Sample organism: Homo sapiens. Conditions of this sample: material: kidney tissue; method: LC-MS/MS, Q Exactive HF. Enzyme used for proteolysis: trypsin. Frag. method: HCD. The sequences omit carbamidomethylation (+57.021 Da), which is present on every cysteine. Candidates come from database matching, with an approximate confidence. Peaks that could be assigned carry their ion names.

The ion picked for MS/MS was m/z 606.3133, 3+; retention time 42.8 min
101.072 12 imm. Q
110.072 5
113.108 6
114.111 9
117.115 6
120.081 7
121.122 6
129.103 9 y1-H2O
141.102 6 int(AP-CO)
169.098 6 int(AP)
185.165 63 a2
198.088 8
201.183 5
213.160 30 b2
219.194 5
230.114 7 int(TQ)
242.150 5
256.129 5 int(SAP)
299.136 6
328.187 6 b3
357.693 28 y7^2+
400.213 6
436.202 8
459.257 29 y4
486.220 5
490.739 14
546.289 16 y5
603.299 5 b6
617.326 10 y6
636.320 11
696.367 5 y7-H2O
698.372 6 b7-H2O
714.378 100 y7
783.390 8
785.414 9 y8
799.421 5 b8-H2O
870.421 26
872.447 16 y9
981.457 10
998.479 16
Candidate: VLDTSSLTQSAPASPTNK
Conf.: 99%
Cleavages seen: 9 of 17
Source protein: Regulatory-associated protein of mTOR (RPTOR, Q8N122)
Location: 850-867